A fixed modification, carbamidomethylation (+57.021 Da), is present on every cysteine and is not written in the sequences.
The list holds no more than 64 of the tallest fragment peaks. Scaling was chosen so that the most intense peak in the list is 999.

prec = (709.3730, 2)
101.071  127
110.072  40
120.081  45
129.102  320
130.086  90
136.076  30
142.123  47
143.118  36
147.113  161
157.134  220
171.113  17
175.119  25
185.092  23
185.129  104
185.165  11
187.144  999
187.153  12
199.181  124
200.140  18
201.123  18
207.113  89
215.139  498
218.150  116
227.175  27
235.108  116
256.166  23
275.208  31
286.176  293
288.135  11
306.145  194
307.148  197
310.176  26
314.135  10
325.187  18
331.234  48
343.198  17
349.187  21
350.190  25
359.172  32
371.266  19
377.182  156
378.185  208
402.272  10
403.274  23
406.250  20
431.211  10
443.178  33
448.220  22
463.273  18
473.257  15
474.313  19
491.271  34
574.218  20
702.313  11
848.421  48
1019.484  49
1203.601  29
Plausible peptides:
1. TIAIGNPSEEMKK: confident
Modified residues: none
Molecular formula: C60H104N16O21S
Error: +2.2 ppm
Matched intensity: 60%
Bond coverage: 7 of 12
Neutral mass: 1416.731 Da
What each peak is:
129.102	y1-H2O
130.086	y1-NH3
143.118	int. IG-CO
147.113	y1
157.134	int. IA-CO
171.113	int. IG
185.092	int. PS
185.129	int. IA
187.144	a2
215.139	b2
275.208	y2
286.176	b3
314.135	int. PSE
406.250	y3
443.178	int. PSEE
574.218	int. PSEEM
702.313	int. PSEEMK
848.421	y7
1019.484	y9
1203.601	y11

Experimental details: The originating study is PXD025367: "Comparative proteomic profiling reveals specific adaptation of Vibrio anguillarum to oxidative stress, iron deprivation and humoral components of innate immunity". The biological source of the sample is Vibrio anguillarum. Digestion protease: trypsin. The fragmentation method was HCD, and the measurements were made on Q Exactive.